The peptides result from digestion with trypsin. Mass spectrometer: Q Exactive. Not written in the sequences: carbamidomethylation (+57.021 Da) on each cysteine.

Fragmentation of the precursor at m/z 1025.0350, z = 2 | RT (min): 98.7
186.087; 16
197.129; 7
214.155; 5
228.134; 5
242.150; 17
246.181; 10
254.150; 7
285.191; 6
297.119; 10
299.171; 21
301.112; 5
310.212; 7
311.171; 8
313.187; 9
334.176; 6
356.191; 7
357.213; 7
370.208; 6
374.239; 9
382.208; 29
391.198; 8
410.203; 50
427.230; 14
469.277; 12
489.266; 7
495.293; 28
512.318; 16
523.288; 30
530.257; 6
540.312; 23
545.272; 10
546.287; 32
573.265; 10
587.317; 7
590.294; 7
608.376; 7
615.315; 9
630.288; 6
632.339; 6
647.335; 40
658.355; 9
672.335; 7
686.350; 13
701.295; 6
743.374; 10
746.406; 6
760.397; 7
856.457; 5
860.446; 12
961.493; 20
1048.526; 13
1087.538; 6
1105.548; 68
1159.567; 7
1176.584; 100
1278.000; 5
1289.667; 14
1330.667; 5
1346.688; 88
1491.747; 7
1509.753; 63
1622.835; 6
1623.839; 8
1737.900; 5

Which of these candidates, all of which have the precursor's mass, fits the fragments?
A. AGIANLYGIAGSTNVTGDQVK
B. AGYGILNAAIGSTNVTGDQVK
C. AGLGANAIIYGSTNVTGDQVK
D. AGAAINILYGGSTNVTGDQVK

Answer A: AGIANLYGIAGSTNVTGDQVK. Matching the b and y ions to the spectrum gives 20 for A, 12 for B, 13 for C and 10 for D.

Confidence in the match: 99%
Fragment annotation: internal AN = 186.087, a3 = 214.155, internal NL = 228.134, b3 = 242.150, y2 = 246.181, a4 = 285.191, internal IAN = 299.171, internal GDQ = 301.112, b4 = 313.187, internal LYG = 334.176, internal GIAN = 356.191, y3-NH3 = 357.213, y3 = 374.239, internal NLY = 391.198, b5-NH3 = 410.203, b5 = 427.230, y4 = 489.266, a6 = 512.318, b6-NH3 = 523.288, b6 = 540.312, y5 = 546.287, y6 = 647.335, b7-NH3 = 686.350, b8-NH3 = 743.374, y7 = 746.406, b8 = 760.397, b9-NH3 = 856.457, y8 = 860.446, y9 = 961.493, y10 = 1048.526, y11-H2O = 1087.538, y11 = 1105.548, y12-NH3 = 1159.567, y12 = 1176.584, y13 = 1289.667, y14 = 1346.688, y15-H2O = 1491.747, y15 = 1509.753, y16 = 1622.835, y16 isotope = 1623.839